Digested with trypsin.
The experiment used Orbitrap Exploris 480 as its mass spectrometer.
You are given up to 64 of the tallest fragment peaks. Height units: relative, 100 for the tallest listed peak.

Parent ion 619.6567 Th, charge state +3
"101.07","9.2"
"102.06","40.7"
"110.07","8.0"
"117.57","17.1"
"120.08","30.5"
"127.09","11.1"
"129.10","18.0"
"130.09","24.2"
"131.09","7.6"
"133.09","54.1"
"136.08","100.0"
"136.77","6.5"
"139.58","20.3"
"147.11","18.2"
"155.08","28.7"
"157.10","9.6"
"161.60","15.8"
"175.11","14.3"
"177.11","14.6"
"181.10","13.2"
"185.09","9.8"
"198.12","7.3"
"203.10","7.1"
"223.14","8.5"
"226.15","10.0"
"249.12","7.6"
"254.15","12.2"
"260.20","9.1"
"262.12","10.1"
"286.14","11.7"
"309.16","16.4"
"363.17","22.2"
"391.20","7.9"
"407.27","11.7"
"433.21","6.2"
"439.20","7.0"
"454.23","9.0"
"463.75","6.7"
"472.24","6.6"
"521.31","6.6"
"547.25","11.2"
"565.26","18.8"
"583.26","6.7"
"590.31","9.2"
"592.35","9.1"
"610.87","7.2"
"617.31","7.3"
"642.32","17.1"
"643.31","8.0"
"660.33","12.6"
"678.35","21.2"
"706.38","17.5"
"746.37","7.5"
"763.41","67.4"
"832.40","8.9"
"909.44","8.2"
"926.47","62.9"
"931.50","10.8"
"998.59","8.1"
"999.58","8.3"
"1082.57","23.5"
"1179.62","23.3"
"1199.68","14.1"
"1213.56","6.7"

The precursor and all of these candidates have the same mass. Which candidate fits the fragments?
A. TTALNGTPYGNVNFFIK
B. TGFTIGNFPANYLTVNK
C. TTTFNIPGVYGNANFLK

Choose C, TTTFNIPGVYGNANFLK. Matched b and y ions: 4 for A, 1 for B and 17 for C.

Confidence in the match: firm
Labelled peaks:
- F immonium, 120.08
- PG-CO internal, 127.09
- y1-H2O, 129.10
- y1-NH3, 130.09
- Y immonium, 136.08
- y1, 147.11
- PG internal, 155.08
- GV internal, 157.10
- a2, 175.11
- b2-H2O, 185.09
- b2, 203.10
- TF internal, 249.12
- PGV internal, 254.15
- y2, 260.20
- FN internal, 262.12
- b3-H2O, 286.14
- TFN internal, 363.17
- y3, 407.27
- b4-H2O, 433.21
- y8 2+, 463.75
- y4, 521.31
- b5-H2O, 547.25
- b5, 565.26
- y11 2+, 590.31
- y5, 592.35
- b6-H2O, 660.33
- b6, 678.35
- y6, 706.38
- y7-NH3, 746.37
- y7, 763.41
- b8, 832.40
- y8-NH3, 909.44
- y8, 926.47
- b9, 931.50
- y10, 1082.57
- y11, 1179.62